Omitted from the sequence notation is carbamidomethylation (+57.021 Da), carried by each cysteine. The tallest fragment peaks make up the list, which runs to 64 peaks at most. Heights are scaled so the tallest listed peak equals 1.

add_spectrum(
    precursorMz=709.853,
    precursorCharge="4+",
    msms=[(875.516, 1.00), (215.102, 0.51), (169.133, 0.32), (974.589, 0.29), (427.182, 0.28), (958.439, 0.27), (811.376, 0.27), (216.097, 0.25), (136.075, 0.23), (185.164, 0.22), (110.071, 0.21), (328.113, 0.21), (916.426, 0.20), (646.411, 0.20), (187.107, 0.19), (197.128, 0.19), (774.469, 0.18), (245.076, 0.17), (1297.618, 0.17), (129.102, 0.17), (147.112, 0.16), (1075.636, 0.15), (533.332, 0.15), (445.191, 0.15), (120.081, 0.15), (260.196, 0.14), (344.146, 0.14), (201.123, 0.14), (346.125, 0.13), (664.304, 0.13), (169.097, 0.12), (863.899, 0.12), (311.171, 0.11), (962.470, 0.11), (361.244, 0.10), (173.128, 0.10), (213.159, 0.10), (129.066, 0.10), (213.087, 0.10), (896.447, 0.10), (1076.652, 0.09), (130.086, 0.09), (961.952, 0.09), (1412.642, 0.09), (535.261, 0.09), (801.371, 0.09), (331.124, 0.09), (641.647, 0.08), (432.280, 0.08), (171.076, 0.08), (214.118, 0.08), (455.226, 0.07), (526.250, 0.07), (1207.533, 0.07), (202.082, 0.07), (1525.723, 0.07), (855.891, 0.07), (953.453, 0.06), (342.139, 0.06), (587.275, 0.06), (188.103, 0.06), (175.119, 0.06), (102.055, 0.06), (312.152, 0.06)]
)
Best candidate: NTGSINVDIPVNSLDTGNEHFTNHLK
Estimated confidence: 0.90
Molecular formula: C121H190N36O43
Theoretical neutral mass: 2835.3787 Da
Matched intensity: 24%
Bond coverage: 10 of 25
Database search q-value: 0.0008
Measured neutral mass: 2835.383 Da
Marked peaks: 147.112 -> y1 | 260.196 -> y2 | 1297.618 -> y11 | 1412.642 -> y12 | 1525.723 -> y13 | 863.899 -> y15 2+ | 641.647 -> y17 3+ | 216.097 -> b2 | 587.275 -> b6 | 801.371 -> b8 | 129.102 -> y1-H2O | 130.086 -> y1-NH3 | 953.453 -> y17-NH3 2+ | 342.139 -> b4-H2O | 455.226 -> b5-H2O | 896.447 -> b9-H2O | 188.103 -> a2 | 311.171 -> internal PVN | 102.055 -> imm E | 110.071 -> imm H | 120.081 -> imm F

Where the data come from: Proteins were subjected to digestion with trypsin. Source instrument: Q Exactive. Fragment peaks have been charge-reduced to 1+ wherever their charge could be determined.